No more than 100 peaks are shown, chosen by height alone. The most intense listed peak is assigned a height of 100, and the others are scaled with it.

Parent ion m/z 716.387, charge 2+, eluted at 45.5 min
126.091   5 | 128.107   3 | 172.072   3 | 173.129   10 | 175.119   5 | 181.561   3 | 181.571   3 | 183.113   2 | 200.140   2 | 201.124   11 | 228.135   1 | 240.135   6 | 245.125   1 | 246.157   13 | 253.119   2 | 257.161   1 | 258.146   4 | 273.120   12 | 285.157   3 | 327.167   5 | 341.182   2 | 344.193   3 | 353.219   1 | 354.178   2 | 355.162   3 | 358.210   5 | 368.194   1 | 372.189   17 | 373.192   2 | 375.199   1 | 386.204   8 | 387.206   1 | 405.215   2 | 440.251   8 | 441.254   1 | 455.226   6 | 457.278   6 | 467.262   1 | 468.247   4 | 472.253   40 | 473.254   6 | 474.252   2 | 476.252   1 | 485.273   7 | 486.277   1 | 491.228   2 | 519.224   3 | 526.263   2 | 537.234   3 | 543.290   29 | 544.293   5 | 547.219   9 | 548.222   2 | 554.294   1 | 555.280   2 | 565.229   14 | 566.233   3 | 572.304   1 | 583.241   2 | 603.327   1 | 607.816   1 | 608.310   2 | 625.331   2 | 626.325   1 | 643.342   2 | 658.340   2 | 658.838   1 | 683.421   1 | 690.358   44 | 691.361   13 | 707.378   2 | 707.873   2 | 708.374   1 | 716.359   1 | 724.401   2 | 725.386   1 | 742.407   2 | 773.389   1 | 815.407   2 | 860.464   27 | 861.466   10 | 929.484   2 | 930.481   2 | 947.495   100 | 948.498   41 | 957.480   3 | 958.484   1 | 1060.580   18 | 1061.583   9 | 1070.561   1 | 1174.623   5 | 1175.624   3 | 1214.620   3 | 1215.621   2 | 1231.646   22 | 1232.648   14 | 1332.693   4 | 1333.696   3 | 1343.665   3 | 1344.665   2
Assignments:
imm K(ac)-NH3	126.091
int GN	172.072
a2	173.129
y1	175.119
b2-H2O	183.113
int NI-CO	200.140
b2	201.124
int NI	228.135
b3-H2O	240.135
y2	246.157
b3	258.146
int TGN	273.120
int GNI	285.157
a4	344.193
b4-H2O	354.178
b4-NH3	355.162
b4	372.189
b4+i	373.192
y3	375.199
int TGNI	386.204
int SK(+42.01)F-H2O	387.206
int SK(+42.01)F	405.215
y4-NH3	455.226
a5	457.278
b5-H2O	467.262
b5-NH3	468.247
y4	472.253
y4+i	473.254
y8²⁺	474.252
int SK(+42.01)FA	476.252
b5	485.273
b5+i	486.277
y5-NH3	526.263
y5	543.290
y5+i	544.293
b6-H2O	554.294
b6-NH3	555.280
b6	572.304
y11-NH3²⁺	607.816
y12-NH3²⁺	658.340
y12-NH3²⁺+i	658.838
y6	690.358
y6+i	691.361
prec-H2O²⁺	707.378
prec-H2O²⁺+i	707.873
prec-H2O²⁺+2i	708.374
b7-H2O	724.401
b7-NH3	725.386
b7	742.407
y7	860.464
y7+i	861.466
y8-H2O	929.484
y8-H2O+i	930.481
y8	947.495
y8+i	948.498
y9	1060.580
y9+i	1061.583
y10	1174.623
y10+i	1175.624
y11-NH3	1214.620
y11-NH3+i	1215.621
y11	1231.646
y11+i	1232.648
y12	1332.693
y12+i	1333.696
Interpretation: VTGNISK(+42.01)FAPEAR
ID confidence: almost certain, 99%
PTMs: acetylation on K7
Molecular formula: C63H102N18O20
Bonds covered: 12 of 12
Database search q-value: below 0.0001
Precursor neutral mass: 1430.759 Da
Residues whose order the peaks leave open: none

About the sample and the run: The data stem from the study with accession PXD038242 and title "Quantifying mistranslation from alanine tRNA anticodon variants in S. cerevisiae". organism=Saccharomyces cerevisiae. Sample details: material: cells; medium: medium lacking leucine and uracil. The peptides result from digestion with trypsin. How were the spectra acquired? On Orbitrap Eclipse, using HCD.